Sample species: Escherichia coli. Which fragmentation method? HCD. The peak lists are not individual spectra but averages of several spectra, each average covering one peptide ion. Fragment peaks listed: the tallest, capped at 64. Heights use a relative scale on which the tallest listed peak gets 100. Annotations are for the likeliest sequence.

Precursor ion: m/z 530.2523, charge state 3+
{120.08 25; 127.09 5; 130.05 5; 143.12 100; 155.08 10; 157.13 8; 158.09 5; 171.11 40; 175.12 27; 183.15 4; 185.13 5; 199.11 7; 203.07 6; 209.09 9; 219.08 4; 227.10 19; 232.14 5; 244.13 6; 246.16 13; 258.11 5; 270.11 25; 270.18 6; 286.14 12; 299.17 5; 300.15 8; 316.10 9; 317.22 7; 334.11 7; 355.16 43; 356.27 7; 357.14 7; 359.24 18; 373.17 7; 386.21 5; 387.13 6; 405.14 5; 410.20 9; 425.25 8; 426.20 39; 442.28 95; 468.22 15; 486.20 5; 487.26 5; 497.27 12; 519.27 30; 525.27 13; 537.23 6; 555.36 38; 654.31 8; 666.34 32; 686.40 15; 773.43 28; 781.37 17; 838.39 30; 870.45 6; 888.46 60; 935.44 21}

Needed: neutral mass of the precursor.
The expression (m/z − 1.00728) × 3 evaluates to 1587.735 Da.

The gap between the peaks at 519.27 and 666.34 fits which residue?
Spacing 147.07 -> phenylalanine (F), residue mass 147.07.

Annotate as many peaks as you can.
F immonium	120.08
y1-NH3	158.09
y1	175.12
a2	199.11
b2-H2O	209.09
b2	227.10
y2	246.16
int(PGD)	270.11
int(QAV)	299.17
int(AVE)	300.15
b3	355.16
y3	359.24
b4	426.20
y8²⁺	468.22
a5	497.27
y4	519.27
b5	525.27
b6	654.31
y5	666.34
y6	781.37
y7	838.39
y8	935.44

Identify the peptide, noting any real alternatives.
PEQAVEPGDFC[Carbamidomethyl]IAR 99%

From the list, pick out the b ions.
b2, b3, b4, b5 and b6.

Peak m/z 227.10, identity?
The peak at m/z 227.10 comes from b2, that is, the first 2 residues (PE), charge 1+.

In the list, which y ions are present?
y1, y2, y3, y4, y5, y6, y7 and y8.